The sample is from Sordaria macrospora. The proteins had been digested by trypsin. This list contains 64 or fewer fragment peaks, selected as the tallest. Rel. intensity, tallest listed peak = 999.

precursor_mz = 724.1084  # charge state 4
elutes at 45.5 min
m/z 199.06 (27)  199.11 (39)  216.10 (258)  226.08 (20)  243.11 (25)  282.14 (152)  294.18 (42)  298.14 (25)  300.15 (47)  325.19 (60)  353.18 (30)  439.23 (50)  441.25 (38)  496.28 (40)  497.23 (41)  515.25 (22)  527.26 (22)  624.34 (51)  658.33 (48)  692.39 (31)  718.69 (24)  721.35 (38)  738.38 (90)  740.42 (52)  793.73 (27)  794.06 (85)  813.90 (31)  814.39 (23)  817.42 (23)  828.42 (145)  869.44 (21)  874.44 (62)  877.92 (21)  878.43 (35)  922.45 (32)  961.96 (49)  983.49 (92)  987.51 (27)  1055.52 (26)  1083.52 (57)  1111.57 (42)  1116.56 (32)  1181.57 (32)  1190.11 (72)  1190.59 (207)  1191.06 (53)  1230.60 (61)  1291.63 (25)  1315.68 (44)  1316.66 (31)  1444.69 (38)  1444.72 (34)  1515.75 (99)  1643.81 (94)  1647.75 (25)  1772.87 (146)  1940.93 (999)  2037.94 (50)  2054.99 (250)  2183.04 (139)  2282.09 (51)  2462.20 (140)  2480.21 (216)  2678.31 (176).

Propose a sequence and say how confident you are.
SQPTTPVQNPAEQAEGFKNEGNKFFK (confident)

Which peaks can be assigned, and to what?
1940.93: y17, 216.10: b2, 2054.99: y18, 2480.21: y22, 2678.31: y24, 282.14: PTT-18 internal, 1772.87: y15, 2462.20: y22-18, 2183.04: y19, 1515.75: y13, 1643.81: y14, 983.49: y8, 1190.11: y21^2+, 325.19: PVQ internal, 1083.52: y19-17^2+, 740.42: y6, 2282.09: y20, 439.23: y11^3+, 2037.94: y18-17, 961.96: y17-18^2+, 658.33: y11^2+, 300.15: PTT internal, 1315.68: y11, 294.18: y2, 1111.57: y9, 497.23: b5-18, 496.28: PTTPV internal, 199.11: PT internal, 441.25: y3, 878.43: y15-17^2+, 1444.72: y12, 922.45: y16^2+, 1181.57: y21-17^2+, 813.90: y14-17^2+, 793.73: y21^3+, 243.11: QN internal, 298.14: PAE internal, 1291.63: b24-18^2+, 515.25: b5, 877.92: y15-18^2+, 869.44: y7

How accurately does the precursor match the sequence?
That is an error of +0.1 ppm, since the calculated m/z is 724.1083.

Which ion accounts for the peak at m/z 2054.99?
You are looking at y18 at m/z 2054.99, which corresponds to the last 18 residues (NPAEQAEGFKNEGNKFFK), charge 1+.

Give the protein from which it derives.
J domain-containing protein (SMACR_02254, A0A8S8ZID9), residues 288 to 313.